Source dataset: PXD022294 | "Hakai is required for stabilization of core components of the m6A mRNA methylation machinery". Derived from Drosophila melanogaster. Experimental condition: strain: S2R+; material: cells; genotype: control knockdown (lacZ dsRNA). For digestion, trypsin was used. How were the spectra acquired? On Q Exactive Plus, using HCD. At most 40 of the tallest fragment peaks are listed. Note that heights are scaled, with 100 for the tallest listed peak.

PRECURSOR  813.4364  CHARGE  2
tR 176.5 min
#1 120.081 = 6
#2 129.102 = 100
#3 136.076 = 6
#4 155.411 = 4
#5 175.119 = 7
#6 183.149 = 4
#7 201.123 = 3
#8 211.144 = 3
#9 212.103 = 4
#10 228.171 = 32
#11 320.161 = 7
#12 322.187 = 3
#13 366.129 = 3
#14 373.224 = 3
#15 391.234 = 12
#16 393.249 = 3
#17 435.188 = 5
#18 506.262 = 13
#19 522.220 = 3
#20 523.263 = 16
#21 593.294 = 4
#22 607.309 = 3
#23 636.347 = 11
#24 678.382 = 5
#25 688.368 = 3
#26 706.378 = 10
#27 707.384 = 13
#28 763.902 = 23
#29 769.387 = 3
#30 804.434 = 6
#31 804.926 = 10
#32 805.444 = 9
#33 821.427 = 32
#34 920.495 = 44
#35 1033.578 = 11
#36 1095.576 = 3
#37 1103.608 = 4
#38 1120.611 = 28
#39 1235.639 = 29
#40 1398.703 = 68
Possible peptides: {"VKYDSIVNALSNFR": "99%"}
Elemental formula: C73H116N20O22 | Bonds covered: 12 of 13 | Stretches of unproven order: S11-N12
Peak identities: [(1398.703, "y12"), (920.495, "y8"), (821.427, "y7"), (228.171, "b2"), (1235.639, "y11"), (1120.611, "y10"), (763.902, "y13^2"), (523.263, "y4"), (506.262, "b4"), (707.384, "y6"), (391.234, "b3"), (636.347, "y5"), (1033.578, "y9"), (706.378, "b6"), (804.926, "parent-NH3^2"), (805.444, "b7"), (175.119, "y1"), (136.076, "imm Y"), (804.434, "parent-H2O^2"), (120.081, "imm F"), (678.382, "a6"), (593.294, "b5"), (1103.608, "b10"), (688.368, "b6-H2O"), (201.123, "int SI"), (373.224, "b3-H2O"), (322.187, "y2"), (211.144, "b2-NH3"), (366.129, "int YDS")]